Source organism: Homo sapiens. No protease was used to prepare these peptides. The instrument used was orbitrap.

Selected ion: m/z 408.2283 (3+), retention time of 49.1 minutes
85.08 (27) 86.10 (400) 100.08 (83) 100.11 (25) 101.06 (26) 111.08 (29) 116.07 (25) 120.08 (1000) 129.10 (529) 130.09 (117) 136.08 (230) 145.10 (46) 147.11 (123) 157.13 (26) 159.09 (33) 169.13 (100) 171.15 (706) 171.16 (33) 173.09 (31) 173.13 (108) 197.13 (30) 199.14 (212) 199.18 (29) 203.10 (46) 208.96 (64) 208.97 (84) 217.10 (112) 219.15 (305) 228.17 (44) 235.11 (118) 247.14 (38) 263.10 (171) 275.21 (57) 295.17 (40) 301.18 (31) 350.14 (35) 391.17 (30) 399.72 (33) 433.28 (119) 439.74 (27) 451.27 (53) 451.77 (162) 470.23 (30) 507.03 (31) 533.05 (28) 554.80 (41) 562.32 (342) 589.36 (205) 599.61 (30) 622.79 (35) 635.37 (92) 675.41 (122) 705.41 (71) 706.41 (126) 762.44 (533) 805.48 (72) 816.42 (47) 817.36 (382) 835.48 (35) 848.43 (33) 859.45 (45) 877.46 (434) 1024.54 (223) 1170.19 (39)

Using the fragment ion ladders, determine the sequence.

In neutral form, the 3+ precursor at m/z 408.2283 has a mass of 1221.663 Da.

Take water plus a proton (19.018) as the start and read the y series from the C-terminus:
y1 147.11: +128.09 = K
y2 275.21: +128.10 = K
y4 433.28: +158.07 = possibly A + S, or G + T (order not shown)
y5 562.32: +129.04 = E
y6 675.41: +113.09 = L/I
y7 762.44: +87.03 = S
y8 877.46: +115.02 = D
y9 1024.54: +147.08 = F
Final y -> MH+: 198.13 = perhaps V + V

What the steps support is [198.13]FDSLE[158.07]KK; they leave the rest open. Any L could be I.

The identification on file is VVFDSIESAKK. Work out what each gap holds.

198.13: VV, 198.137 by calculation
158.07: SA, 158.069 by calculation
The whole peptide comes to 1221.661 Da, against 1221.663 measured.

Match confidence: secure, 99%
Fragment ions: immonium F 120.08, a2 171.15, y7 762.44, y1-H2O 129.10, y8 877.46, immonium L/I 86.10, y5 562.32, internal-VF-CO 219.15, y9 1024.54, b2 199.14, internal-FD 263.10, y1 147.11, y6 675.41, y4 433.28, internal-FD-CO 235.11, y1-NH3 130.09, y2 275.21, y8-H2O 859.45, internal-VF 247.14, internal-FDS 350.14